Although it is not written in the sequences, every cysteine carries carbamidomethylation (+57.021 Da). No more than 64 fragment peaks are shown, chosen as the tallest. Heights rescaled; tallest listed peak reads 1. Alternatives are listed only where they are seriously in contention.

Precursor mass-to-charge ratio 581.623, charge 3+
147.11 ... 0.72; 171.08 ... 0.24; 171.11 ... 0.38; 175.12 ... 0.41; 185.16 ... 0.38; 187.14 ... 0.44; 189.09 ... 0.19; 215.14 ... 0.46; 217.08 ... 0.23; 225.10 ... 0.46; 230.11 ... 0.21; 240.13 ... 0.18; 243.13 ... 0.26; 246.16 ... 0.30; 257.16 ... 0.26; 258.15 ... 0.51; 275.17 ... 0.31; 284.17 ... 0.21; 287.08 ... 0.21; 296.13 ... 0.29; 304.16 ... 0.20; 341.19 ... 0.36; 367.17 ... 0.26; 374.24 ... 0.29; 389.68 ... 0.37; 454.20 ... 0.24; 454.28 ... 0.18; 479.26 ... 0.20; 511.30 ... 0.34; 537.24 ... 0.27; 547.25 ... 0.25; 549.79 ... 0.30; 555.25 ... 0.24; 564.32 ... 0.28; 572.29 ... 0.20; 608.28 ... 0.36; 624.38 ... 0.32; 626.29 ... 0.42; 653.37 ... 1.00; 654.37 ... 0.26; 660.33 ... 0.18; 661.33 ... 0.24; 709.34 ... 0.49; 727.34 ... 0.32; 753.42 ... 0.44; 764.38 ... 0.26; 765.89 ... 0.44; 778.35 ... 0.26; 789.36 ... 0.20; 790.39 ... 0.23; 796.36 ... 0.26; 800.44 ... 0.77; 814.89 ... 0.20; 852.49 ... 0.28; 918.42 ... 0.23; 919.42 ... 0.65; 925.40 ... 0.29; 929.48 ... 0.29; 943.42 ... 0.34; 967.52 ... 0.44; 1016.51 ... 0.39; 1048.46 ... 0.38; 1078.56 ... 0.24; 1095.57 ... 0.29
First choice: SHAASTATSEFAGAIGHK - 99%
Modifications: none | Chemical formula: C74H115N23O26 | Theoretical neutral mass: 1741.8384 Da | Intensity explained: 37% | From protein: Peroxisomal multifunctional enzyme type 2 (HSD17B4, A0A6J2DVY6) | Position in protein: 315-332 | Protein's organism: Zalophus californianus | Termini: one end was not made by the enzyme
Annotated peaks:
ion	m/z
y1	147.11
y2	284.17
y3	341.19
y4	454.28
y7	653.37
y8	800.44
y9	929.48
y10	1016.51
b2	225.10
b3	296.13
b4	367.17
b5	454.20
b6	555.25
b7	626.29
b8	727.34
b10	943.42
b6-H2O	537.24
b7-H2O	608.28
b9-H2O	796.36
b10-H2O	925.40
internal AAS	230.11

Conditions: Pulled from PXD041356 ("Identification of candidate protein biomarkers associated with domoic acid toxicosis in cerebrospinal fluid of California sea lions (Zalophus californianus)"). Organism: Zalophus californianus. Proteomics of cerebrospinal fluid from stranded California sea lions to find candidate biomarkers of domoic acid toxicosis. Animals were grouped as acute toxicosis (n=8), chronic toxicosis (n=19) or no toxicosis (n=13), with 40 post-mortem CSF samples analysed label-free. Conditions of this sample: material: cerebrospinal fluid; setting: stranded animals in rehabilitation, collected post-mortem. Digestion of the proteins employed trypsin. Data acquired on Orbitrap Fusion Lumos.